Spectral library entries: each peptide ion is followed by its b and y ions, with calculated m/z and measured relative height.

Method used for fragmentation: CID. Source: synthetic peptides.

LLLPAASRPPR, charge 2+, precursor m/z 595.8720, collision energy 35
175.12	7	y1
227.18	19	b2
272.17	1	y2
340.26	3	b3
342.20	1	y6++
369.22	29	y3
377.72	1	y7++
411.76	10	b8++
426.25	100	y8++
437.31	49	b4
482.79	56	y9++
508.35	4	b5
525.33	3	y4
539.33	10	y10++
579.39	4	b6
612.36	4	y5
666.42	10	b7
683.39	4	y6
754.43	4	y7
822.52	27	b8
851.48	42	y8
964.57	4	y9
1016.63	4	b10

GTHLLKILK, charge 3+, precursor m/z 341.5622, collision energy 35
130.60	10	y2++
147.11	15	y1
159.08	13	b2
187.14	11	y3++
251.19	13	y4++
260.20	21	y2
261.66	4	b5++
296.14	7	b3
307.73	16	y5++
325.70	11	b6++
364.28	21	y6++
373.28	46	y3
382.24	17	b7++
409.22	18	b4
432.81	100	y7++
438.79	32	b8++
483.33	9	y8++
501.38	6	y4
522.30	24	b5
614.46	5	y5
650.40	5	b6
727.54	2	y6
763.48	2	b7

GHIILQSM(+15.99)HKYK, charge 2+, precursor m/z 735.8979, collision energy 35
308.17	88	b3
310.18	31	y2
421.26	44	b4
438.27	12	y3
534.34	50	b5
575.33	19	y4
581.31	31	b10++
638.86	50	y10++
662.40	100	b6
707.39	19	y11++
722.37	19	y5
809.40	44	y6
896.47	19	b8
937.46	50	y7
1033.52	25	b9
1050.54	69	y8
1161.62	44	b10
1163.62	75	y9
1276.71	12	y10

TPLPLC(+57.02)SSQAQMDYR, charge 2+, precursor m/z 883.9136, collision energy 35
312.19	8	b3
338.18	33	y2
453.21	5	y3
522.33	2	b5
584.25	6	y4
623.25	3	y10++
682.36	3	b6
712.31	10	y5
728.32	100	y12++
769.39	2	b7
783.35	13	y6
784.86	65	y13++
833.39	7	y14++
856.42	5	b8
911.40	6	y7
984.48	3	b9
998.44	10	y8
1055.52	4	b10
1085.47	17	y9
1183.58	3	b11
1245.50	19	y10
1314.62	3	b12
1358.58	5	y11
1429.65	23	b13
1455.64	44	y12
1568.72	3	y13
1592.71	2	b14

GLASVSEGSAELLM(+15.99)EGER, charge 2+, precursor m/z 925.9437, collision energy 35
304.16	2	y2
329.18	1	b4
361.18	16	y3
428.25	6	b5
490.23	30	y4
515.28	4	b6
637.26	90	y5
644.33	8	b7
668.81	1	y12++
701.35	5	b8
712.32	6	y13++
750.35	76	y6
761.86	5	y14++
788.38	10	b9
805.37	19	y15++
840.89	30	y16++
859.42	10	b10
863.43	64	y7
897.43	9	y17++
988.46	16	b11
992.47	63	y8
1063.51	50	y9
1101.54	22	b12
1150.54	34	y10
1207.56	97	y11
1214.63	22	b13
1336.60	31	y12
1361.66	15	b14
1423.64	100	y13
1490.70	18	b15
1522.71	7	y14
1547.73	5	b16
1609.74	3	y15
1676.77	10	b17
1680.77	1	y16

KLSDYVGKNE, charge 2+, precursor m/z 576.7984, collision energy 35
242.19	12	b2
262.10	33	y2
329.22	8	b3
355.18	7	y6++
390.20	8	y3
412.69	4	y7++
444.25	64	b4
446.25	8	b8++
447.22	62	y4
456.21	3	y8++
503.27	63	b9++
512.75	33	y9++
546.29	29	y5
607.31	18	b5
706.38	66	b6
709.35	68	y6
763.40	22	b7
824.38	14	y7
891.49	100	b8
911.41	62	y8
1005.54	11	b9
1024.49	50	y9

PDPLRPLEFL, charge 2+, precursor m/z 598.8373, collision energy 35
213.09	23	b2
279.17	24	y2
310.14	1	b3
395.23	3	b7++
408.21	2	y3
423.22	4	b4
459.76	13	b8++
492.80	100	y8++
533.29	70	b9++
550.31	3	y9++
579.32	30	b5
618.35	25	y5
774.45	11	y6
789.46	9	b7
887.53	3	y7
918.50	38	b8
984.59	97	y8
1065.57	6	b9
1099.61	5	y9

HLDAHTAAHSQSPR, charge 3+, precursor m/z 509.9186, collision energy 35
175.12	2	y1
251.15	24	b2
272.17	3	y2
287.65	5	y5++
338.16	8	b6++
356.18	18	y6++
359.20	6	y3
366.18	8	b3
373.68	12	b7++
391.70	6	y7++
409.20	16	b8++
427.22	5	y8++
437.21	20	b4
477.74	35	y9++
487.26	13	y4
521.25	2	b10++
546.27	13	y10++
574.29	41	y5
581.79	25	y11++
585.28	4	b11++
628.79	4	b12++
639.30	100	y12++
675.32	3	b6
677.32	2	b13++
695.84	52	y13++
711.35	18	y6
746.36	3	b7
782.39	11	y7
817.40	11	b8
853.43	6	y8
954.45	4	b9

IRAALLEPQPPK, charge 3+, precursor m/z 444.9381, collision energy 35
263.18	1	b5++
283.67	61	y5++
319.72	20	b6++
341.22	16	y3
348.19	6	y6++
384.24	100	b7++
404.73	4	y7++
412.27	2	b4
432.77	3	b8++
496.79	19	y9++
525.35	14	b5
545.32	2	b10++
566.33	95	y5
593.85	3	b11++
638.43	12	b6
695.37	11	y6
767.48	26	b7

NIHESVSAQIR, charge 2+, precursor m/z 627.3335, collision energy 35
288.20	2	y2
365.19	8	b3
416.26	3	y3
487.30	6	y4
494.24	11	b4
513.77	100	y9++
570.31	5	y10++
574.33	15	y5
581.27	4	b5
673.40	9	y6
680.34	4	b6
760.43	29	y7
767.37	3	b7
889.47	30	y8
966.46	2	b9
1026.53	11	y9
1079.55	2	b10

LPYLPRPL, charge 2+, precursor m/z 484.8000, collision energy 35
211.14	8	b2
229.15	4	y2
370.73	1	b6++
374.21	27	b3
379.73	2	y6++
385.26	2	y3
428.26	100	y7++
595.39	15	y5
740.45	2	b6
758.46	33	y6
855.51	4	y7

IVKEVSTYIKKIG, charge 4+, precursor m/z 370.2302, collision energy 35
213.16	1	b2
361.23	2	y6++
411.76	2	y7++
422.59	29	y11+++
455.61	100	y12+++
504.81	2	y9++
569.37	7	b5